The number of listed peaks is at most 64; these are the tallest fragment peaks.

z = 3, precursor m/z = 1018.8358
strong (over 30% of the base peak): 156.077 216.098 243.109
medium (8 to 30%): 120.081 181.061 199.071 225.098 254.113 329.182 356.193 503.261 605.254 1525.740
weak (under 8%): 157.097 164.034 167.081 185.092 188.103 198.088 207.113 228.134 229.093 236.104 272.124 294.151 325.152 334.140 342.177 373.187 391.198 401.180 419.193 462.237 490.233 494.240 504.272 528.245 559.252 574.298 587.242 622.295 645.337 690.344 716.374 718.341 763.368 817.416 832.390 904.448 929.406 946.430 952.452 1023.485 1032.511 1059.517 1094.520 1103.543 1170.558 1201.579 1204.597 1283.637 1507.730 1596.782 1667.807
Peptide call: SQLPSSFADLNNIAAPSHTAGASTAAAFLSH
Estimated confidence: 99%
Formula: C133H204N38O45
Precursor error: +0.4 ppm
Backbone bonds with an ion: 17 of 30
Measured neutral mass: 3053.486 Da
Ions assigned: 156.077: y1 +H, 243.109: y2 +S, 356.193: y3 +L, 503.261: y4 +F, 574.298: y5 +A, 645.337: y6 +A, 716.374: y7 +A, 817.416: y8 +T, 904.448: y9 +S, 1032.511: y11 +GA, 1103.543: y12 +A, 1204.597: y13 +T, 1525.740: y16 +PSH, 763.368: y16(2+), 1596.782: y17 +A, 1667.807: y18 +A, 216.098: b2 +SQ, 329.182: b3 +L, 225.098: y2-H2O, 1507.730: y16-H2O, 198.088: b2-H2O, 199.071: b2-NH3, 188.103: a2, 157.097: internal-PS-CO, 167.081: internal-PS-H2O, 185.092: internal-PS, 228.134: internal-LN, 229.093: internal-NN, 254.113: internal-PSS-H2O, 272.124: internal-PSS, 334.140: internal-FAD, 342.177: internal-LNN, 419.193: internal-PSSF, 490.233: internal-PSSFA, 605.254: internal-PSSFAD, 120.081: F immonium

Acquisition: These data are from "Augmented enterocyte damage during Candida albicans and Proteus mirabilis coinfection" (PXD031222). The study covers Candida albicans and Proteus mirabilis HI4320. Recorded for this sample: strain: HI4320; medium: KBM cell culture medium; treatment: none (unconditioned medium); time: 5 h. Proteolysis was carried out with trypsin. Tandem mass spectra were obtained on Q Exactive HF.